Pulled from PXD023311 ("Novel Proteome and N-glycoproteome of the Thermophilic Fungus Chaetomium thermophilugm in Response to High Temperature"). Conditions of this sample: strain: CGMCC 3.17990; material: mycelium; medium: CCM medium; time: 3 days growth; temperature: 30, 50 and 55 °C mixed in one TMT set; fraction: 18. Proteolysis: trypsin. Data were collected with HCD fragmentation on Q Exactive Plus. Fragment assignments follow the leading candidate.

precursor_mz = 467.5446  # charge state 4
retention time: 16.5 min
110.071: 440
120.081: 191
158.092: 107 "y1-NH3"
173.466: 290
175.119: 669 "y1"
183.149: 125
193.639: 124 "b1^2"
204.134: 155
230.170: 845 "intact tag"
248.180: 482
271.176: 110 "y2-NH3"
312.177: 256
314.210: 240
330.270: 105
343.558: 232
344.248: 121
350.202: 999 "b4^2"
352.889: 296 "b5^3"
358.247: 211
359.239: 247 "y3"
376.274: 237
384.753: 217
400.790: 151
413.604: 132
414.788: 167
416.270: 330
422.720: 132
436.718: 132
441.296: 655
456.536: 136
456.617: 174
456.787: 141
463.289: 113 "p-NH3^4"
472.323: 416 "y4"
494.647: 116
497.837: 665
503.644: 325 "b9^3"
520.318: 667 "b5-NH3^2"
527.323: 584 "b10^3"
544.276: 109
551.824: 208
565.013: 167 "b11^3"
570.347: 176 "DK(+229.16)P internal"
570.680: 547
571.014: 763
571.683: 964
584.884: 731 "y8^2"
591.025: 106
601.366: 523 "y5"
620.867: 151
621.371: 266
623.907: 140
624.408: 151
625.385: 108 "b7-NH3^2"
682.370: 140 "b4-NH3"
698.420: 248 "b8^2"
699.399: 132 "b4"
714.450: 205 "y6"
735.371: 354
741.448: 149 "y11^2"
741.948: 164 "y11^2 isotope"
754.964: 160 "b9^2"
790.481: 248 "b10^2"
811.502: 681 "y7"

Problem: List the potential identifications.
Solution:
- (+229.16)-RPTDK(+229.16)PIEIAIR	firm

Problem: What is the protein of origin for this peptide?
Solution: Uncharacterized protein (CTHT_0058190, G0SCR8, Chaetomium thermophilum), residues 71 to 82.

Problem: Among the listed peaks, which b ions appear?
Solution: b1, b4, b5, b8, b9, b10 and b11.